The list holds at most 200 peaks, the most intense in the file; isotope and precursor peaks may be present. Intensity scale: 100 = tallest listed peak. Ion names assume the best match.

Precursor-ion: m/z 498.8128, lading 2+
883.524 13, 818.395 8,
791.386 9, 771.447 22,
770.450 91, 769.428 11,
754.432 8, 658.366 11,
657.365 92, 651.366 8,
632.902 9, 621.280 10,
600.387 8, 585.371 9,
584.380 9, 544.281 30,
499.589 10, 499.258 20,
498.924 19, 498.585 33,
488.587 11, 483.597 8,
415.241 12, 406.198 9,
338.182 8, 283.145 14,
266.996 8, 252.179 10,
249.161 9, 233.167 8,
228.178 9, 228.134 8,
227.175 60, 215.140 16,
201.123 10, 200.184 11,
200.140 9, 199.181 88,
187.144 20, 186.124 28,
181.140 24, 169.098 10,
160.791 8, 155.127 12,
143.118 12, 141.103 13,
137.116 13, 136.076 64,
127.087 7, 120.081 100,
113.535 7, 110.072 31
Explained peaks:
- 181.140: y1+ +R(+6.02)
- 252.179: y2+ +A
- 415.241: y3+ +Y
- 544.281: y4+ +E
- 657.365: y5+ +L
- 770.450: y6+ +I
- 883.524: y7+ +L
- 227.175: b2+ +LL
- 199.181: a2+
- 406.198: int LEY
- 136.076: immonium Y
- 200.184: a2+ isotope
- 228.178: b2+ isotope
- 658.366: y5+ isotope
- 771.447: y6+ isotope
Sequences that fit:
- LLILEYAR(+6.02): 99%
Modifications: a heavy SILAC label on R8 | Formula: C41[13C]6H79N11O12 | Bonds covered: 7 of 7 | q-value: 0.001 | Protein match: Nardilysin (NRDC, O43847) | Precursor neutral mass: 995.611 Da | Residues the ladder does not order: none

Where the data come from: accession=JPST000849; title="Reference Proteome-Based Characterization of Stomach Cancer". The sample analysed here came from Homo sapiens. Sample conditions: strain: SNU-1; material: cells; health: stomach cancer; fraction: fraction 7. Digest: trypsin. The peptide ions were fragmented by HCD; the mass spectrometer was Q Exactive.